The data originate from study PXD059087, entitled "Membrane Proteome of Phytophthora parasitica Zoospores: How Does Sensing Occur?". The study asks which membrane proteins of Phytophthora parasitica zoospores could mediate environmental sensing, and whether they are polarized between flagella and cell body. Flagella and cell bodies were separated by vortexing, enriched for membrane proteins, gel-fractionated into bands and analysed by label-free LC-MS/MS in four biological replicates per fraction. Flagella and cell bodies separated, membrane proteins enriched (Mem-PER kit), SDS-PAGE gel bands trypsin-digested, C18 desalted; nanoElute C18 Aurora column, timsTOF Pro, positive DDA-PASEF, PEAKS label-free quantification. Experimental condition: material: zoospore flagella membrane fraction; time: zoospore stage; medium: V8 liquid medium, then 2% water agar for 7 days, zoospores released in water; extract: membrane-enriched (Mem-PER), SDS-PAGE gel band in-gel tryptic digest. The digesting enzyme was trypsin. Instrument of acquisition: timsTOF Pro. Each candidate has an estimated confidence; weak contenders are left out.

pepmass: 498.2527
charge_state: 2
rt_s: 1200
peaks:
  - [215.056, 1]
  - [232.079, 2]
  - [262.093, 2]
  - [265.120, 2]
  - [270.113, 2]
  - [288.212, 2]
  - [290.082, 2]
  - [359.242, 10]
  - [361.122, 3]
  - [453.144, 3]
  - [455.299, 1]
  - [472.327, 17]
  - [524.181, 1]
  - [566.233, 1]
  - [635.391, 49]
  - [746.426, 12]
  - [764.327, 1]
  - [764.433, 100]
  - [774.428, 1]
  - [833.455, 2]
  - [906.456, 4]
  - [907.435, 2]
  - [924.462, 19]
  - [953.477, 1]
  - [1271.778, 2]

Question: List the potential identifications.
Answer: AC[Carbamidomethyl]EYLALR
Chance of being right: 0.99

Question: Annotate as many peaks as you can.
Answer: 232.079 -> b2, 290.082 -> internal C[Carbamidomethyl]E, 359.242 -> y3, 361.122 -> b3, 453.144 -> internal C[Carbamidomethyl]EY, 455.299 -> y4-17, 472.327 -> y4, 524.181 -> b4, 566.233 -> internal C[Carbamidomethyl]EYL, 635.391 -> y5, 746.426 -> y6-18, 764.433 -> y6, 906.456 -> y7-18, 907.435 -> y7-17, 924.462 -> y7

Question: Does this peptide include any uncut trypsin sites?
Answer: No missed cleavages.

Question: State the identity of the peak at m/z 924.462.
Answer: m/z 924.462: y7, the last 7 residues (CEYLALR), charge 1+.

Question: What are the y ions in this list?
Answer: y3, y4, y5, y6 and y7.